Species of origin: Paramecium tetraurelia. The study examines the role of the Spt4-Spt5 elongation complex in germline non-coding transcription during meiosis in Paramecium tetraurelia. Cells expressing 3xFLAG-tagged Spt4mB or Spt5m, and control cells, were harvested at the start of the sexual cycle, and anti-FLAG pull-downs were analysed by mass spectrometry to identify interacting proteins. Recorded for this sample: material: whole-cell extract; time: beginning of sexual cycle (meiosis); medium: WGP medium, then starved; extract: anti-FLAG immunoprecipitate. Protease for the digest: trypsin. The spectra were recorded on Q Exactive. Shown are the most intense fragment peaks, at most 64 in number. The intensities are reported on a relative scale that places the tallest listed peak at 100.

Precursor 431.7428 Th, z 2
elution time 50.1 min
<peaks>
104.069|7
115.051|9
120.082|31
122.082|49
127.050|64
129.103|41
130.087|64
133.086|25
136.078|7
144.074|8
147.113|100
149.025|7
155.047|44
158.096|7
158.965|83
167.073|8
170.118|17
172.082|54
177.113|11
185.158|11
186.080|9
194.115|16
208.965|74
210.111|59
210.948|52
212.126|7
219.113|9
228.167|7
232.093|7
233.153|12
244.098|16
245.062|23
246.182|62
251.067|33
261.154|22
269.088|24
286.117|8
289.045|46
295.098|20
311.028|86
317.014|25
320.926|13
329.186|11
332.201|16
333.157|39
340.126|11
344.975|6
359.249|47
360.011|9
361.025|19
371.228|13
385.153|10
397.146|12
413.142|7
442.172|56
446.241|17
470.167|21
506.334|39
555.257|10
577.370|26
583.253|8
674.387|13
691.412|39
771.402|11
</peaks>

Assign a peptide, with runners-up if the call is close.
GNNAFLVK
How sure: 98%
Other candidates: none found

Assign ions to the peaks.
147.11	y1
130.09	y1-NH3
246.18	y2
155.05	b2-NH3
129.10	y1-H2O
506.33	y4
691.41	y6
333.16	internal-NAF
120.08	immonium F
577.37	y5
269.09	b3-NH3
446.24	internal-NAFL
674.39	y6-NH3
340.13	b4-NH3
144.07	a2
286.12	b3

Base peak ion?
The ion y1 gives the peak at m/z 147.113; it corresponds to the last residue (K), charge 1+.

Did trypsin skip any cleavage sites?
Zero missed sites.